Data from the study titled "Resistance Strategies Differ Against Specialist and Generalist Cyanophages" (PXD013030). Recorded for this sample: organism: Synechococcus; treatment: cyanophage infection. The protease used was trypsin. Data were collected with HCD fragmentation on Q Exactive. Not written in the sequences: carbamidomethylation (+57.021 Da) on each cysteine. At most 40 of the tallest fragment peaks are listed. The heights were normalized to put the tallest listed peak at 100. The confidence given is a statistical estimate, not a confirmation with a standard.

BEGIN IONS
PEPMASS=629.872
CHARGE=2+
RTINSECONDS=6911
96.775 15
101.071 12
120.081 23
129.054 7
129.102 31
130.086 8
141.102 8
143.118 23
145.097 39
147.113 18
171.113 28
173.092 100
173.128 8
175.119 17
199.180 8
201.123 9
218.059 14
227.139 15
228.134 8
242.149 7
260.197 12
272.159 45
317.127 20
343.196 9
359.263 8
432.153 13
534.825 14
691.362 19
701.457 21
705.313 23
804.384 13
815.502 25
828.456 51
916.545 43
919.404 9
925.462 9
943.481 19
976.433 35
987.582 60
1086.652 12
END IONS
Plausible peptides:
- TAVATNGATIVLK, 99%
Theoretical neutral mass: 1257.7293 Da; Share of listed intensity explained: 59%; Backbone bonds with an ion: 8 of 12; Peptide ends: one end was not made by the enzyme
Identified fragments:
  129.102 y1-H2O
  130.086 y1-NH3
  143.118 int AV-CO
  145.097 a2
  147.113 y1
  171.113 int AV
  173.092 b2
  242.149 int AVA
  260.197 y2
  272.159 b3
  343.196 b4
  359.263 y3
  534.825 y11-H2O²⁺
  701.457 y7
  815.502 y8
  916.545 y9
  987.582 y10
  1086.652 y11